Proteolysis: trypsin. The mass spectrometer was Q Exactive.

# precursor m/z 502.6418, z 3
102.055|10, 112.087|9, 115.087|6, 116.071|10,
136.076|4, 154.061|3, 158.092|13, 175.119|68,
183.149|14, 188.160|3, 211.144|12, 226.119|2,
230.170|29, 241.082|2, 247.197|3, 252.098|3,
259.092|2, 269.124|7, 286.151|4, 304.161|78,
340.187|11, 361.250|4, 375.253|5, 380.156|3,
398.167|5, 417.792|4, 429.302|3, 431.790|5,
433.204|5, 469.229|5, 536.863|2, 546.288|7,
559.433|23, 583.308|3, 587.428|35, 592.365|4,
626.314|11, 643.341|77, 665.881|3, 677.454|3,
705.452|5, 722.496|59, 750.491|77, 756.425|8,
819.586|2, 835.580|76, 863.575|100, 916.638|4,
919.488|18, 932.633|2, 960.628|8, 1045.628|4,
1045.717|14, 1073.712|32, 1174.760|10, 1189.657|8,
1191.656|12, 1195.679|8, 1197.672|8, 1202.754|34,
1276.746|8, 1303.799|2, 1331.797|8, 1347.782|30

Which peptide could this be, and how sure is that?
[+229.1629]-K[+229.1629]YIPLEER - 99%

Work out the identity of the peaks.
102.055 (imm. E), 112.087 (imm. R-NH3), 136.076 (imm. Y), 158.092 (y1-NH3), 175.119 (y1), 183.149 (internal IP-CO), 211.144 (internal IP), 230.170 (whole tag), 241.082 (internal EE-H2O), 259.092 (internal EE), 286.151 (y2-H2O), 304.161 (y2), 340.187 (internal PLE), 433.204 (y3), 469.229 (internal PLEE), 546.288 (y4), 559.433 (a1), 587.428 (b1), 626.314 (y5-NH3), 643.341 (y5), 722.496 (a2), 750.491 (b2), 756.425 (y6), 835.580 (a3), 863.575 (b3), 919.488 (y7), 932.633 (a4), 960.628 (b4), 1045.717 (a5), 1073.712 (b5), 1174.760 (a6), 1202.754 (b6), 1303.799 (a7), 1331.797 (b7)